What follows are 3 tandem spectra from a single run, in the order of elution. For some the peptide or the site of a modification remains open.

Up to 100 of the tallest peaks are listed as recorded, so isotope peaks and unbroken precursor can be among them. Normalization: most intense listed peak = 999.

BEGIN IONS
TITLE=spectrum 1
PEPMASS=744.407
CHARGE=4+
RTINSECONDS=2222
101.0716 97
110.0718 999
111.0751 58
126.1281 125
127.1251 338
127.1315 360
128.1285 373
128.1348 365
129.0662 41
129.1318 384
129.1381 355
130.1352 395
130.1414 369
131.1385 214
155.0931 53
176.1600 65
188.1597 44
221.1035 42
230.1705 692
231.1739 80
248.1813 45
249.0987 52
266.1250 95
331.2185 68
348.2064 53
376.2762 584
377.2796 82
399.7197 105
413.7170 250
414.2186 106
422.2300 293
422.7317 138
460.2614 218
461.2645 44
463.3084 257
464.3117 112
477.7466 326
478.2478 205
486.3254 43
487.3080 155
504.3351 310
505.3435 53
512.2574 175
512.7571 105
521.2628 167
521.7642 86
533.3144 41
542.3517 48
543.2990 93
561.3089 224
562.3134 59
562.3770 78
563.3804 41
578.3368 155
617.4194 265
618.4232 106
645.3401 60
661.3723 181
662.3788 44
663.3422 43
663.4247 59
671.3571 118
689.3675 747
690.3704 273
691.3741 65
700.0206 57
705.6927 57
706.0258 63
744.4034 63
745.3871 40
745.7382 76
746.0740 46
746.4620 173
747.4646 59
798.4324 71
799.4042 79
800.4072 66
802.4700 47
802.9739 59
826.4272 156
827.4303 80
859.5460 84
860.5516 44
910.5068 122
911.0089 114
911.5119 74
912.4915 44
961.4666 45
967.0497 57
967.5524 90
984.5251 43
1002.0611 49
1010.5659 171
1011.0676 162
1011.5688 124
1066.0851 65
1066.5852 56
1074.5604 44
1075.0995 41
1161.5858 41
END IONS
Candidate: (tmt)-TETQHQSLSEK(tmt)EEEIELQK(tmt) with an M+1 precursor
Estimated confidence: very strong, 99%
Fragment matches:
m/z 101.0716: imm(Q)
m/z 110.0718: imm(H)
m/z 111.0751: imm(H) M+1
m/z 126.1281: reporter
m/z 127.1251: reporter
m/z 127.1315: reporter
m/z 128.1285: reporter
m/z 128.1348: reporter
m/z 129.1318: reporter
m/z 129.1381: reporter
m/z 130.1352: reporter
m/z 130.1414: reporter
m/z 131.1385: reporter
m/z 230.1705: cleaved tag
m/z 231.1739: cleaved tag M+1
m/z 266.1250: int QH
m/z 331.2185: b1+
m/z 376.2762: y1+
m/z 377.2796: y1+ M+1
m/z 413.7170: b5++
m/z 414.2186: b5++ M+1
m/z 460.2614: b2+
m/z 461.2645: b2+ M+1
m/z 477.7466: b6++
m/z 478.2478: b6++ M+1
m/z 486.3254: y2-H2O+
m/z 487.3080: y2-NH3+
m/z 504.3351: y2+
m/z 512.2574: b7-H2O++
m/z 512.7571: b7-H2O++ M+1
m/z 521.2628: b7++
m/z 521.7642: b7++ M+1
m/z 533.3144: a3+
m/z 543.2990: b3-H2O+
m/z 561.3089: b3+
m/z 562.3134: b3+ M+1
m/z 617.4194: y3+
m/z 618.4232: y3+ M+1
m/z 661.3723: a4+
m/z 662.3788: a4+ M+1
m/z 671.3571: b4-H2O+
m/z 689.3675: b4+
m/z 690.3704: b4+ M+1
m/z 691.3741: b4+ M+2
m/z 705.6927: b14+++
m/z 706.0258: b14+++ M+1
m/z 746.4620: y4+
m/z 747.4646: y4+ M+1
m/z 798.4324: a5+
m/z 802.4700: y9++
m/z 802.9739: y9++ M+1
m/z 826.4272: b5+
m/z 827.4303: b5+ M+1
m/z 859.5460: y5+
m/z 860.5516: y5+ M+1
m/z 910.5068: y11++
m/z 911.0089: y11++ M+1
m/z 911.5119: y11++ M+2
m/z 967.0497: y12++
m/z 967.5524: y12++ M+1
m/z 1002.0611: y13-NH3++
m/z 1010.5659: y13++
m/z 1011.0676: y13++ M+1
m/z 1011.5688: y13++ M+2
m/z 1066.0851: y14-NH3++
m/z 1066.5852: y14-NH3++ M+1

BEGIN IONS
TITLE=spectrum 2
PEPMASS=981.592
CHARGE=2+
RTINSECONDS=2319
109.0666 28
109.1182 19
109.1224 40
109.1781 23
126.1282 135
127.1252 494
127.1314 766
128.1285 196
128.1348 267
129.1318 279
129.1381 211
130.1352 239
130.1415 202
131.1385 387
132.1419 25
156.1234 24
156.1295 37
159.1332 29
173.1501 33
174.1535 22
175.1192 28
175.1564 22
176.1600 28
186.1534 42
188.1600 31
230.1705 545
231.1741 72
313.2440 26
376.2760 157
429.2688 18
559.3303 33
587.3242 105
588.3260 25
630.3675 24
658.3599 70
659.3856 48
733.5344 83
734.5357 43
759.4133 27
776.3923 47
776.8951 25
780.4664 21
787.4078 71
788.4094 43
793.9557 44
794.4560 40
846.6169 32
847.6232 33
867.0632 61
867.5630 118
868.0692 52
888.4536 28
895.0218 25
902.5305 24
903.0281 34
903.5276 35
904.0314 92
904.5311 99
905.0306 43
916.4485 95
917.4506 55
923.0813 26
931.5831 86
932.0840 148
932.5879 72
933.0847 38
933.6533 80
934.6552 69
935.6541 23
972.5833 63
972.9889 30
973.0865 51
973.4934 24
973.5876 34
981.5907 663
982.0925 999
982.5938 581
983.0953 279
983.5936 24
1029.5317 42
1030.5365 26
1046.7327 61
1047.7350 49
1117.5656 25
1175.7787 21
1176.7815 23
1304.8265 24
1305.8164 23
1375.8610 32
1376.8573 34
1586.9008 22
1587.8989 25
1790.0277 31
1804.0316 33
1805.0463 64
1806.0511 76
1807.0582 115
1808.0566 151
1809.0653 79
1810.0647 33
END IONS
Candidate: (tmt)-EK(succ)AEELSLK(tmt)K(tmt)
Estimated confidence: strong, 90%
Fragment matches:
m/z 126.1282: reporter
m/z 127.1252: reporter
m/z 127.1314: reporter
m/z 128.1285: reporter
m/z 128.1348: reporter
m/z 129.1318: reporter
m/z 129.1381: reporter
m/z 130.1352: reporter
m/z 130.1415: reporter
m/z 131.1385: reporter
m/z 132.1419: reporter M+1
m/z 230.1705: cleaved tag
m/z 231.1741: cleaved tag M+1
m/z 376.2760: y1+
m/z 559.3303: a2+
m/z 587.3242: b2+
m/z 588.3260: b2+ M+1
m/z 630.3675: a3+
m/z 658.3599: b3+
m/z 733.5344: y2+
m/z 734.5357: y2+ M+1
m/z 759.4133: a4+
m/z 787.4078: b4+
m/z 788.4094: b4+ M+1
m/z 793.9557: b9++
m/z 794.4560: b9++ M+1
m/z 846.6169: y3+
m/z 847.6232: y3+ M+1
m/z 888.4536: a5+
m/z 916.4485: b5+
m/z 917.4506: b5+ M+1
m/z 933.6533: y4+
m/z 934.6552: y4+ M+1
m/z 935.6541: y4+ M+2
m/z 972.5833: p-H2O++
m/z 973.0865: p-H2O++ M+1
m/z 973.5876: p-H2O++ M+2
m/z 981.5907: p++
m/z 982.0925: p++ M+1
m/z 982.5938: p++ M+2
m/z 983.0953: p++ M+3
m/z 1029.5317: b6+
m/z 1030.5365: b6+ M+1
m/z 1046.7327: y5+
m/z 1047.7350: y5+ M+1
m/z 1175.7787: y6+
m/z 1176.7815: y6+ M+1
m/z 1304.8265: y7+
m/z 1375.8610: y8+
m/z 1376.8573: y8+ M+1
m/z 1586.9008: b9+
m/z 1587.8989: b9+ M+1

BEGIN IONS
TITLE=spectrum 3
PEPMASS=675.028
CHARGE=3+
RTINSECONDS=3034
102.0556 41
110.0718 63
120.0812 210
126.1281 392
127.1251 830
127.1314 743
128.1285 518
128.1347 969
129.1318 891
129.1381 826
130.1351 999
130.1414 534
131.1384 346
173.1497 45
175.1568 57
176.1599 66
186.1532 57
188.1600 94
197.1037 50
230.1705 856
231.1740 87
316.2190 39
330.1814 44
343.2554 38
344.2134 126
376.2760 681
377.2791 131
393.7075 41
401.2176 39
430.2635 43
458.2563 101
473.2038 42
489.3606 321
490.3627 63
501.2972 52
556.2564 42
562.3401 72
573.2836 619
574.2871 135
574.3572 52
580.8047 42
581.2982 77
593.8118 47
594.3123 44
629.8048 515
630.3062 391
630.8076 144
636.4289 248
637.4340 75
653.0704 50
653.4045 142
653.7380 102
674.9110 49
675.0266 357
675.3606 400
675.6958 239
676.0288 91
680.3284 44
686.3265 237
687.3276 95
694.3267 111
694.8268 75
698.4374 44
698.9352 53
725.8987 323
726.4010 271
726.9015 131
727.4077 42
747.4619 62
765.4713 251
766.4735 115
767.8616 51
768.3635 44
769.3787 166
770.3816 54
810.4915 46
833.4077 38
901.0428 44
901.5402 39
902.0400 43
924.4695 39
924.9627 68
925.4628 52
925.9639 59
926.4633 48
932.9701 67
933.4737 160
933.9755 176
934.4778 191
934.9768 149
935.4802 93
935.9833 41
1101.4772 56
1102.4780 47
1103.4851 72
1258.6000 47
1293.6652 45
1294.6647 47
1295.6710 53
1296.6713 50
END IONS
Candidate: (tmt)-NNDGRIDFD(-h2o)EFLK(tmt)
Estimated confidence: weak, 60%
Could also be: (tmt)-NNDGRID(-h2o)FDEFLK(tmt) [very weak, 30%]
Fragment matches (best match):
m/z 102.0556: imm(E)
m/z 120.0812: imm(F)
m/z 126.1281: reporter
m/z 127.1251: reporter
m/z 127.1314: reporter
m/z 128.1285: reporter
m/z 128.1347: reporter
m/z 129.1318: reporter
m/z 129.1381: reporter
m/z 130.1351: reporter
m/z 130.1414: reporter
m/z 131.1384: reporter
m/z 230.1705: cleaved tag
m/z 231.1740: cleaved tag M+1
m/z 316.2190: a1+
m/z 344.2134: b1+
m/z 376.2760: y1+
m/z 377.2791: y1+ M+1
m/z 393.7075: b5++
m/z 430.2635: a2+
m/z 458.2563: b2+
m/z 473.2038: int IDFD(-h2o)
m/z 489.3606: y2+
m/z 490.3627: y2+ M+1
m/z 556.2564: b3-NH3+
m/z 573.2836: b3+
m/z 574.2871: b3+ M+1
m/z 581.2982: b8++
m/z 629.8048: b9++
m/z 630.3062: b9++ M+1
m/z 630.8076: b9++ M+2
m/z 636.4289: y3+
m/z 637.4340: y3+ M+1
m/z 675.0266: p+++
m/z 675.3606: p+++ M+1
m/z 675.6958: p+++ M+2
m/z 676.0288: p+++ M+3
m/z 694.3267: b10++
m/z 694.8268: b10++ M+1
m/z 725.8987: y10++
m/z 726.4010: y10++ M+1
m/z 726.9015: y10++ M+2
m/z 727.4077: y10++ M+3
m/z 747.4619: y4-H2O+
m/z 765.4713: y4+
m/z 766.4735: y4+ M+1
m/z 767.8616: b11++
m/z 768.3635: b11++ M+1
m/z 769.3787: b5-NH3+
m/z 770.3816: b5-NH3+ M+1
m/z 1258.6000: b9+

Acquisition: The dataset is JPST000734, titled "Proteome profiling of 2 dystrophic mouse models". The biological material was derived from Mus musculus. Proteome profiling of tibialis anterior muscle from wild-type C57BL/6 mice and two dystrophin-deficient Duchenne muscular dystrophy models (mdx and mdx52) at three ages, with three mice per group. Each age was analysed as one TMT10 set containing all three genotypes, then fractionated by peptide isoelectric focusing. Conditions of this sample: strain: C57BL/6 background; material: tibialis anterior muscle; health: mixed: healthy and Duchenne muscular dystrophy models; time: 16 weeks of age; multiplexed genotypes: wild type, mdx, mdx52 (3 mice each); fraction: IEF fraction 52. Protease for the digest: trypsin. The instrument in this experiment was Q Exactive; ions were fragmented by HCD.